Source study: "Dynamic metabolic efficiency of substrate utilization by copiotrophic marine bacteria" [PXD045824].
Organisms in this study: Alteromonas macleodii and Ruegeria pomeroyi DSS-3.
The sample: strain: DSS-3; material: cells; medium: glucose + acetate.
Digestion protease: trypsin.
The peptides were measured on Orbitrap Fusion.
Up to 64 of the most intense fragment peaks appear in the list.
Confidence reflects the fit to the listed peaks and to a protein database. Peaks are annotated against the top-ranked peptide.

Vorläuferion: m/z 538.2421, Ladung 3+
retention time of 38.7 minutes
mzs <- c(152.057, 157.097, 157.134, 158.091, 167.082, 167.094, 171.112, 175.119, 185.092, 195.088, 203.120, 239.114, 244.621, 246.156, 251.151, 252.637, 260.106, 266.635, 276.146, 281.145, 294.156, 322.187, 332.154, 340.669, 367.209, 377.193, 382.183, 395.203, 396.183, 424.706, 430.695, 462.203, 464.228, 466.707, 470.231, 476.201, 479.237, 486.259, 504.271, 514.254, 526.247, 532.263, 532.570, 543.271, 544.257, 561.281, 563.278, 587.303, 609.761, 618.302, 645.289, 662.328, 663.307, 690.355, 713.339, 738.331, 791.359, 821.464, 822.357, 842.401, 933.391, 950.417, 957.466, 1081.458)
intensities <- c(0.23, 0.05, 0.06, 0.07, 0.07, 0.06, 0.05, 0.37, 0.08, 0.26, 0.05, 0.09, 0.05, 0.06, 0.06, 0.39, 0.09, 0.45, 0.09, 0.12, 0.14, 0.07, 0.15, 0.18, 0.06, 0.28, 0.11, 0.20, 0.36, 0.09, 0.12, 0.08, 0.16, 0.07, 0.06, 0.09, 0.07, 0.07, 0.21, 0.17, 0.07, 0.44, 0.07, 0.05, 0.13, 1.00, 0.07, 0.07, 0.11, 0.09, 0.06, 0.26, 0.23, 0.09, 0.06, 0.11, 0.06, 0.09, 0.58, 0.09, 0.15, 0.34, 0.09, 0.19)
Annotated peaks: 157.097 GV internal | 158.091 y1-NH3 | 167.082 PS-H2O internal | 167.094 a2 | 175.119 y1 | 185.092 PS internal | 195.088 b2 | 239.114 TH internal | 246.156 y2 | 260.106 MQ internal | 266.635 b5(2+) | 276.146 b3-H2O | 281.145 y5(2+) | 294.156 b3 | 332.154 b6(2+) | 367.209 a4 | 377.193 y3 | 395.203 b4 | 396.183 b7(2+) | 464.228 y4 | 466.707 y8-H2O(2+) | 476.201 b8(2+) | 514.254 b5-H2O | 532.263 b5 | 532.570 p-NH3(3+) | 543.271 y5-H2O | 544.257 y5-NH3 | 561.281 y5 | 609.761 y10(2+) | 645.289 b6-H2O | 662.328 y6 | 663.307 b6 | 738.331 y13(2+) | 791.359 b7 | 822.357 y7 | 950.417 y8 | 1081.458 y9
Candidate: HGVTHMQC[Carbamidomethyl]TPSMAR
Match confidence: 99%
Calculated monoisotopic mass: 1611.7068 Da
Precursor mass error: -1.5 ppm
Explained intensity: 72%
Bonds covered: 13 of 13
Protein: Non-ribosomal peptide synthetase (SPO0847, Q5LV55)
Taxon: Ruegeria pomeroyi
Neutral mass: 1611.704 Da
Order not shown by the fragments: none